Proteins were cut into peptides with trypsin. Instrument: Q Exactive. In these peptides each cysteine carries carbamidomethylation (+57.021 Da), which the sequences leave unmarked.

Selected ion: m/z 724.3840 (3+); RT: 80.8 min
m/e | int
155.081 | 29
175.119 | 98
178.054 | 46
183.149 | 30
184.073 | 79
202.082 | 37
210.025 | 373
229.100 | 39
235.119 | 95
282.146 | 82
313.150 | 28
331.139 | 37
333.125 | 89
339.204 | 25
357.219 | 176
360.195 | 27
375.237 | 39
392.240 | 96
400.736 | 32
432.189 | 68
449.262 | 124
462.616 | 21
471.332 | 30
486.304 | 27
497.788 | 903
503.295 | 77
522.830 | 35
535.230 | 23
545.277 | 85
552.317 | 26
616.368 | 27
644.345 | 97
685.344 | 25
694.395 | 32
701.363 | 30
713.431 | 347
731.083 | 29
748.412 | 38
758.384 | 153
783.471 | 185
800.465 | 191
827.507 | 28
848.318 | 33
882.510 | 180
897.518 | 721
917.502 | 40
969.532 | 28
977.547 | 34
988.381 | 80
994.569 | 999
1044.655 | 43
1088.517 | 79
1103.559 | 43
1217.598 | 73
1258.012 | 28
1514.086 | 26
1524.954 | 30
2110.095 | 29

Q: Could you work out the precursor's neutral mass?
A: Taking the proton mass 1.00728 off the m/z and then multiplying by 3 gives 2170.130 Da.

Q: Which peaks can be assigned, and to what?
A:
175.12,y1
375.24,y3
503.30,y4
713.43,y6
357.22,y6 2+
800.47,y7
400.74,y7 2+
897.52,y8
449.26,y8 2+
994.57,y9
497.79,y9 2+
360.20,b3
545.28,b5
644.35,b6
701.36,b7
758.38,b8
977.55,y9-NH3
1088.52,b12-H2O
184.07,internal-GGS-H2O
202.08,internal-GGS
282.15,internal-PPS
313.15,internal-GSAP
333.13,internal-M(ox)GQ
339.20,internal-PIQ
432.19,internal-VM(ox)GQ

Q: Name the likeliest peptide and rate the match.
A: LVM(ox)GQVGGFGGSAPPSPIQTVR
Assignment confidence: very high, 99%

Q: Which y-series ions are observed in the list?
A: y1, y3, y4, y6, y7, y8 and y9.